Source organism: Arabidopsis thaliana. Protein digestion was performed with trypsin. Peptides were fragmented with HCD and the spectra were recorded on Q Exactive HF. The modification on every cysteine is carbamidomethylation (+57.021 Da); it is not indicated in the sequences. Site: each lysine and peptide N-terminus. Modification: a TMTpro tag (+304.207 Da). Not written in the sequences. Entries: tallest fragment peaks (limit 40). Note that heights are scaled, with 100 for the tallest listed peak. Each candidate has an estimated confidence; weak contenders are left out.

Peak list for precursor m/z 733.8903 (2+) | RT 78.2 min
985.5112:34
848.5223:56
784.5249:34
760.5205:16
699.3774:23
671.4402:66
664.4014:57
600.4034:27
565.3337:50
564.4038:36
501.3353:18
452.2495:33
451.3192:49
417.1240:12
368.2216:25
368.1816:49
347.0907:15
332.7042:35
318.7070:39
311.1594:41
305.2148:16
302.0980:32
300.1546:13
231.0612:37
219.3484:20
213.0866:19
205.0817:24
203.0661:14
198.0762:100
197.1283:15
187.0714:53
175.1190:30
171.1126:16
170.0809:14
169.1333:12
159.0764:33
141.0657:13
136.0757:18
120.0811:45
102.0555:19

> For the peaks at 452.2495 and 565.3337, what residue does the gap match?
The distance between the peaks is 113.0842, which fits the residue mass of leucine or isoleucine (L/I), 113.0841.

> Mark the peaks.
{"y2": 205.08, "b1": 452.25, "b2": 565.33, "b3": 664.40, "b5": 848.52, "y2-H2O": 187.07, "y3-H2O": 302.10, "b2-CH4SO": 501.34, "b3-CH4SO": 600.40, "b4-CH4SO": 671.44, "b5-CH4SO": 784.52, "int. LGE": 300.15, "int. GEDD": 417.12, "Imm-E": 102.06, "whole tag": 305.21}

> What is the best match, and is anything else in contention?
M(+15.99)LVALLGEDDA
Match probability: 99%